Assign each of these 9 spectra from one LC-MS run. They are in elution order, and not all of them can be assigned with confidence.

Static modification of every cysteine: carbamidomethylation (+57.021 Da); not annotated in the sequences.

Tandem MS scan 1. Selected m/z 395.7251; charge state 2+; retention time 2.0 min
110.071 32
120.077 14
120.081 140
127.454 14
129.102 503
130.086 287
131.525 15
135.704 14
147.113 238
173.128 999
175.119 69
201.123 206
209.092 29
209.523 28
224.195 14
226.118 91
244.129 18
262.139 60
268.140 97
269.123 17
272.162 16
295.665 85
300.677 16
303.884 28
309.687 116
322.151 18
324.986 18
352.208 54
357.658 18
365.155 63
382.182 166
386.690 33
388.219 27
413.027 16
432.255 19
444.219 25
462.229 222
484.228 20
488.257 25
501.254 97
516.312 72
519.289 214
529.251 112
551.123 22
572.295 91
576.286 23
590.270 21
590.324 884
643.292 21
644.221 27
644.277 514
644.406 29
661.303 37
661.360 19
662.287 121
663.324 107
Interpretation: SLASERK
Conf.: favoured, 65%
Other possibilities: anything else (outside chance, 35%)
Observed mass: 789.436 Da
Marked peaks: 147.113 [y1], 432.255 [y3], 519.289 [y4], 590.324 [y5], 295.665 [y5(2+)], 352.208 [y6(2+)], 201.123 [b2], 272.162 [b3], 129.102 [y1-18], 130.086 [y1-17], 173.128 [a2], 444.219 [internal ASER]

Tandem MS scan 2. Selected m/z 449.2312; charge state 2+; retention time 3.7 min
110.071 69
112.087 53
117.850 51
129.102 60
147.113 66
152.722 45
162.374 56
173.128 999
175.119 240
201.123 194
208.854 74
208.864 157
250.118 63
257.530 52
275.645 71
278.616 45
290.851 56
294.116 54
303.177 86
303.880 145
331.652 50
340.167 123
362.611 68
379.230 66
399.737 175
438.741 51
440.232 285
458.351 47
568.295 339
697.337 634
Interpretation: SLEQHQR
Conf.: probable, 90%
Molecular formula: C36H60N14O13; Theoretical neutral mass: 896.4464 Da; Precursor mass error: +1.6 ppm; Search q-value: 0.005; Observed mass: 896.448 Da
Marked peaks: 175.119 [y1], 303.177 [y2], 440.232 [y3], 568.295 [y4], 697.337 [y5], 201.123 [b2], 340.167 [y5-18(2+)], 173.128 [a2], 110.071 [imm(H)], 112.087 [imm(R-17)]

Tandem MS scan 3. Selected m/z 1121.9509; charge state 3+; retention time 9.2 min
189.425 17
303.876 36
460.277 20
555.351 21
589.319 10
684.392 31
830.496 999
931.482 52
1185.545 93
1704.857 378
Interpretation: unknown
Observed mass: 3362.831 Da

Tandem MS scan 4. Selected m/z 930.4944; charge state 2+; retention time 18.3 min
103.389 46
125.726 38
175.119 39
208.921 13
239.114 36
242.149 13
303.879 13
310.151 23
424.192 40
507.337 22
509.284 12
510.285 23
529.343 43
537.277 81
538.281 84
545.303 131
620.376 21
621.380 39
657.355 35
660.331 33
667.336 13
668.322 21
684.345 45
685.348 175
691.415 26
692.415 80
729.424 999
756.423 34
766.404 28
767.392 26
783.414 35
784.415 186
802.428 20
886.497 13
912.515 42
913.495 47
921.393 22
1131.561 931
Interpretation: unidentified
Observed mass: 1858.974 Da

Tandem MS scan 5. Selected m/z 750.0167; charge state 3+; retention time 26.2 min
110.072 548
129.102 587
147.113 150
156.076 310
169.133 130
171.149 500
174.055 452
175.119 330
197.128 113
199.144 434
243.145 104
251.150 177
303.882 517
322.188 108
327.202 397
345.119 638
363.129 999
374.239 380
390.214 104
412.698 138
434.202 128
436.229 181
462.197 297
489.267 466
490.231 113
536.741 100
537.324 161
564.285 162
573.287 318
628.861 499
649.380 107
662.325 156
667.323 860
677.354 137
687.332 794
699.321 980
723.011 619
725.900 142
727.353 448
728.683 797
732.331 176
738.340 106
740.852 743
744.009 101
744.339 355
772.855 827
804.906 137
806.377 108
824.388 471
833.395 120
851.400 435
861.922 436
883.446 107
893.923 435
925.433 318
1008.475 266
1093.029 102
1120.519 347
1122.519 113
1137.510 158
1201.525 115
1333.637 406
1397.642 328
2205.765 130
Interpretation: unidentified
Observed mass: 2247.028 Da

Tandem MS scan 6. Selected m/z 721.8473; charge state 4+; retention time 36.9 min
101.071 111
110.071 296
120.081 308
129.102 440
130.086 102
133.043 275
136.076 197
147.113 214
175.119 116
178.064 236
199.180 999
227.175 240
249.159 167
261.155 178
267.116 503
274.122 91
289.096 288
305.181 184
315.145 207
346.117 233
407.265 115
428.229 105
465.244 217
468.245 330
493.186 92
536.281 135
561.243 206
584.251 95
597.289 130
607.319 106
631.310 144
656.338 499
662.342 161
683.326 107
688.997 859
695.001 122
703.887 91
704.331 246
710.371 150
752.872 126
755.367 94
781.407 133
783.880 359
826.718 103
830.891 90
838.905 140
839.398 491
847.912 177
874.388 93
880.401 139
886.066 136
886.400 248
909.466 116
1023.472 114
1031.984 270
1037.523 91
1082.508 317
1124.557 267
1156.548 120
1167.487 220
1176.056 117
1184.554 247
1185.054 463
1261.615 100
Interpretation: not identified
Observed mass: 2883.360 Da

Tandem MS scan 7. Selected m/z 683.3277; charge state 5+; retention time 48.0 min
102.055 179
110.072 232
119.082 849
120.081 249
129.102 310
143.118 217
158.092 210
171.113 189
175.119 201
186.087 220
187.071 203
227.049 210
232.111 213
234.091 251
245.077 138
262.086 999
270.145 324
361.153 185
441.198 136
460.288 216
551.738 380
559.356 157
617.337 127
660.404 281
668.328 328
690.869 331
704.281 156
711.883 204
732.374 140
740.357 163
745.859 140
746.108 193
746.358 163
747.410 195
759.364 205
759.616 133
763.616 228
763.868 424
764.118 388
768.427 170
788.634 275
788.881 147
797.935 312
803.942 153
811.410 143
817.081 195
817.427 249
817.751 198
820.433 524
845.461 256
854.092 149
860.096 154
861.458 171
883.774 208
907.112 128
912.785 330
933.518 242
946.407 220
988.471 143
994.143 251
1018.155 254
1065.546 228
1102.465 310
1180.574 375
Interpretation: unidentified
Observed mass: 3411.602 Da

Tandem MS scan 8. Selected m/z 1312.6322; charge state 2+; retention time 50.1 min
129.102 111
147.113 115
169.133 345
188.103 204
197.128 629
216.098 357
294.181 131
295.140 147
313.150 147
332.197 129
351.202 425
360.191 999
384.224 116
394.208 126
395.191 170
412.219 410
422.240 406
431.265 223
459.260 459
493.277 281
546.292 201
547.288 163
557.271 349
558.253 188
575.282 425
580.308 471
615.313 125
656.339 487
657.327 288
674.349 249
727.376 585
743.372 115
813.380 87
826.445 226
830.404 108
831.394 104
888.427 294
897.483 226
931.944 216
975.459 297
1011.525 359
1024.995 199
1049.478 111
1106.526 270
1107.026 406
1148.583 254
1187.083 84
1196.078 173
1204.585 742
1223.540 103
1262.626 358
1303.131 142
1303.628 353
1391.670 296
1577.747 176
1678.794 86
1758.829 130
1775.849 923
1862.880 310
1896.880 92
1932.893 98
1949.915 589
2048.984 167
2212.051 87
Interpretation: unidentified
Observed mass: 2623.250 Da

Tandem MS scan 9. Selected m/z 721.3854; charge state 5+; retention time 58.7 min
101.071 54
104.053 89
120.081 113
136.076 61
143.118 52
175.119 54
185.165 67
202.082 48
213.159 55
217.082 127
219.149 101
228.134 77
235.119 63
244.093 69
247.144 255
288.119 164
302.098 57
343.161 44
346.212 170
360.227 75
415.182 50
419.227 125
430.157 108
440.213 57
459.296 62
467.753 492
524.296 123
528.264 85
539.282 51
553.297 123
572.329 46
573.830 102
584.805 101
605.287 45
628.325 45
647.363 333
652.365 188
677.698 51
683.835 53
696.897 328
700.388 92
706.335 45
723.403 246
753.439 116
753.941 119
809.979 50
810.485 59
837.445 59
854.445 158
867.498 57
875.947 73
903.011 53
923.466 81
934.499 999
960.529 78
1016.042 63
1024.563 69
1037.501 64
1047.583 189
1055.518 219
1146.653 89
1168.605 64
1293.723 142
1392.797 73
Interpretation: no peptide assigned
Observed mass: 3601.891 Da

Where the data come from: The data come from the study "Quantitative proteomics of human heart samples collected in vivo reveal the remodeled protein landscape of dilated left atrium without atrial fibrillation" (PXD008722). Species of origin: Homo sapiens. Experimental condition: material: right atrium biopsy; clinical group: mitral valve regurgitation; fraction: 5. Digestion: trypsin. Instrument used: Q Exactive. Fragmentation used: HCD.